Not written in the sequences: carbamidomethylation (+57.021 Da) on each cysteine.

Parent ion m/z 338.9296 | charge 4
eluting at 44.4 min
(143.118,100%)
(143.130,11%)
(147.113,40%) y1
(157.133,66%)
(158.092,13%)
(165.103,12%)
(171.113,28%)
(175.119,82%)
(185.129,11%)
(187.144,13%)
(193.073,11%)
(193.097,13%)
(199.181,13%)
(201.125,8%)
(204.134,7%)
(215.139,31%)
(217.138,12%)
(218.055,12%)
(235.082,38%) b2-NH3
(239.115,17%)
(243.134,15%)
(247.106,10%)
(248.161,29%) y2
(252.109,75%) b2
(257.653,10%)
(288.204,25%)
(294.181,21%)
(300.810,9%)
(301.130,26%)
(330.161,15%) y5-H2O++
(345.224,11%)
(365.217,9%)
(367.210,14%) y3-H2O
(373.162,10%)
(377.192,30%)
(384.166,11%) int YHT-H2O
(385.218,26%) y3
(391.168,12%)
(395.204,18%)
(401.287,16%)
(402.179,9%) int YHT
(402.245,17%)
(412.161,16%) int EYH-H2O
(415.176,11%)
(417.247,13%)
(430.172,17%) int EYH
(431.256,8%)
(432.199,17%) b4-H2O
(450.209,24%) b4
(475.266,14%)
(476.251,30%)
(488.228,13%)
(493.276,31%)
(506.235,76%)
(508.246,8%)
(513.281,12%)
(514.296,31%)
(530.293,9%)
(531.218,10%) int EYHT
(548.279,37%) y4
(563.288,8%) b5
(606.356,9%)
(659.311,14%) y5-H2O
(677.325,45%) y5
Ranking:
1) NHPTLIEYHTK, 99%
Modifications: none
Formula: C61H93N17O18
Theoretical neutral mass: 1351.6884 Da
Precursor error: +0.6 ppm
Bond coverage: 8 of 10

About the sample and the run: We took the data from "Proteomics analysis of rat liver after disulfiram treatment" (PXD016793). Source species: Rattus norvegicus. Sample conditions: strain: Sprague-Dawley; material: liver; treatment: disulfiram; dose: 100 mg/kg body weight; medium: standard diet; time: 12 weeks. Peptides were produced with trypsin as the protease. Spectra from Q Exactive, fragmentation method HCD.